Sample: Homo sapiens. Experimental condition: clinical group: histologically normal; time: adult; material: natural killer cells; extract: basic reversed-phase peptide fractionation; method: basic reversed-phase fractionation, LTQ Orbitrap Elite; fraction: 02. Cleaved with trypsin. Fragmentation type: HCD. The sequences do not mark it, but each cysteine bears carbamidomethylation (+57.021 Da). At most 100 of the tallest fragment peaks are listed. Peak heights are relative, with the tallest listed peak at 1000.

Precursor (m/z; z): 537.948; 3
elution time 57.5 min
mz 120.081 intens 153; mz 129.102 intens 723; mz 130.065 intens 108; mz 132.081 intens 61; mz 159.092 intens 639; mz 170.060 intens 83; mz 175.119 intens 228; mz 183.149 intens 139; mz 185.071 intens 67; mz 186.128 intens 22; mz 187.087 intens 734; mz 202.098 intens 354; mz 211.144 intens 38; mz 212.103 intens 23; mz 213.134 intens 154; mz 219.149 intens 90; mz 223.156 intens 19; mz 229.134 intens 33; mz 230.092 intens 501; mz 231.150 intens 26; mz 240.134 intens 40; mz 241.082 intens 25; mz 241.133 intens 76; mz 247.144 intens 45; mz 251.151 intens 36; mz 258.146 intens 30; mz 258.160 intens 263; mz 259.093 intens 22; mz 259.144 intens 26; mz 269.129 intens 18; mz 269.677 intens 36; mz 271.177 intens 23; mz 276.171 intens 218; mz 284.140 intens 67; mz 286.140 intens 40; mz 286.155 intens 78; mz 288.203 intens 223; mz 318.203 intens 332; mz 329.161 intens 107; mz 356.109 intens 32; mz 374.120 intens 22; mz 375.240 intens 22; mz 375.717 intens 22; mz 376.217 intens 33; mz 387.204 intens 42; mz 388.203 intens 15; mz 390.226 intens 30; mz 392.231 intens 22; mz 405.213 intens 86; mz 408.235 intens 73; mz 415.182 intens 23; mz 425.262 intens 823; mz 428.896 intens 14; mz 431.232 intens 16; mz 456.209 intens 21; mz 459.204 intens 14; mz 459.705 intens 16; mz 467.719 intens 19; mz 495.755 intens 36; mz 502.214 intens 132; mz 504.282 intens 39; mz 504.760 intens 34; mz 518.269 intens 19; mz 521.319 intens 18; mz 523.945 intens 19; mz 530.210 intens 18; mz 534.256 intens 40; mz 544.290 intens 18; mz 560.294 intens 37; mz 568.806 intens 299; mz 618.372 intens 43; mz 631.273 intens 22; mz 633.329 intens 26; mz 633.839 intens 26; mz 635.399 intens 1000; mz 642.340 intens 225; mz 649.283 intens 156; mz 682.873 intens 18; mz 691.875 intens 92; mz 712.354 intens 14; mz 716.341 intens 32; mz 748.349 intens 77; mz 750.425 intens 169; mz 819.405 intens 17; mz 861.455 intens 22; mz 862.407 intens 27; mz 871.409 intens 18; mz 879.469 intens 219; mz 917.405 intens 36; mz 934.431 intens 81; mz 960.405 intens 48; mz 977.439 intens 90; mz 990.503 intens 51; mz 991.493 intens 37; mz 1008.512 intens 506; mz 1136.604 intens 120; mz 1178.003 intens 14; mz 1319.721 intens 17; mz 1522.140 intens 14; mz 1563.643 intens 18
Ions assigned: 175.119 -> y1 +R | 288.203 -> y2 +L | 425.262 -> y3 +H | 213.134 -> y3 2+ | 269.677 -> y4 2+ +I | 635.399 -> y5 +P | 318.203 -> y5 2+ | 750.425 -> y6 +D | 375.717 -> y6 2+ | 879.469 -> y7 +E | 1008.512 -> y8 +E | 504.760 -> y8 2+ | 1136.604 -> y9 +K | 568.806 -> y9 2+ | 642.340 -> y10 2+ +F | 691.875 -> y11 2+ +V | 230.092 -> b1 +[Carbamyl]-W | 329.161 -> b2 +V | 862.407 -> b6 | 977.439 -> b7 +D | 271.177 -> y2-NH3 | 408.235 -> y3-NH3 | 521.319 -> y4-NH3 | 618.372 -> y5-NH3 | 861.455 -> y7-H2O | 431.232 -> y7-H2O 2+ | 990.503 -> y8-H2O | 991.493 -> y8-NH3 | 495.755 -> y8-H2O 2+ | 560.294 -> y9-NH3 2+ | 682.873 -> y11-H2O 2+ | 716.341 -> b5-NH3 | 960.405 -> b7-NH3 | 202.098 -> a1 | 183.149 -> internal PI-CO | 211.144 -> internal PI | 219.149 -> internal VF-CO | 223.156 -> internal IH-CO | 240.134 -> internal KE-H2O | 241.082 -> internal EE-H2O | 247.144 -> internal VF | 251.151 -> internal IH | 258.146 -> internal KE | 259.093 -> internal EE | 276.171 -> internal FK | 356.109 -> internal EED-H2O | 374.120 -> internal EED | 375.240 -> internal VFK | 387.204 -> internal FKE-H2O | 405.213 -> internal FKE | 502.214 -> internal KEED | 504.282 -> internal VFKE | 534.256 -> internal FKEE | 120.081 -> imm(F) | 159.092 -> imm(W)
Peptide: [Carbamyl]-WVFKEEDPIHLR
Chance of being right: 99%
Other contenders: -
Mods: carbamylation on the N-terminus; Matched intensity: 71%; Bonds covered: 11 of 11; Observed mass: 1610.822 Da; Order not shown by the fragments: none